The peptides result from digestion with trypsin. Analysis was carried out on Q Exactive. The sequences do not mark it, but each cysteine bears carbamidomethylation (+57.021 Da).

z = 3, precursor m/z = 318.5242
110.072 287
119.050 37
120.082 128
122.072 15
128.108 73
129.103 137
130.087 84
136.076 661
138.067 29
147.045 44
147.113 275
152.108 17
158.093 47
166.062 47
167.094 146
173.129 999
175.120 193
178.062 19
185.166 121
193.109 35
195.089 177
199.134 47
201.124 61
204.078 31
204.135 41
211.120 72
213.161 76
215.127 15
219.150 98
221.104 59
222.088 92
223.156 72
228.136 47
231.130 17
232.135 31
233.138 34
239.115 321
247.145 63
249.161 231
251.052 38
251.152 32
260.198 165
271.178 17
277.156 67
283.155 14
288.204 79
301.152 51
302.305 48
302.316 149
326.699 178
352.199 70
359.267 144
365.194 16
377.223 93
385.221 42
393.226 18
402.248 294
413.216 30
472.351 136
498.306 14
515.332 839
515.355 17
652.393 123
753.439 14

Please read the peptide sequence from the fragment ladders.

Precursor m/z 318.5242, charge 3+, neutral mass 952.551 Da.

y ions: C-terminus first, starting mass water plus a proton (19.018):
y1 175.120: +156.102 = R
y2 288.204: +113.084 = L/I
y3 402.248: +114.044 = N
y4 515.332: +113.084 = L/I
y5 652.393: +137.061 = H
y6 753.439: +101.046 = T
From the last y ion up to MH+: 200.12 = a gap that could be L/I + S, or T + V

Reading, N- to C-terminus: (200.12 Da)THLNLR (unresolved stretches are given as masses). L stands for leucine or isoleucine, which have the same mass.

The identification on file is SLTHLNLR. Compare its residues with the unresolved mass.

SL accounts for the 200.12 gap (calc. 200.116).
Total: 952.545 Da calculated, 952.551 Da from the precursor.

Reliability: confident
Assigned peaks: y1 175.120, y2 288.204, y3 402.248, y4 515.332, y5 652.393, y5²⁺ 326.699, y6 753.439, y6²⁺ 377.223, b2 201.124, y1-NH3 158.093, y2-NH3 271.178, y3-NH3 385.221, y4-NH3 498.306, a2 173.129, int(TH-CO) 211.120, int(TH-H2O) 221.104, int(HL-CO) 223.156, int(LN) 228.136, int(TH) 239.115, int(HL) 251.152, int(LTH) 352.199, int(HLN) 365.194, imm(H) 110.072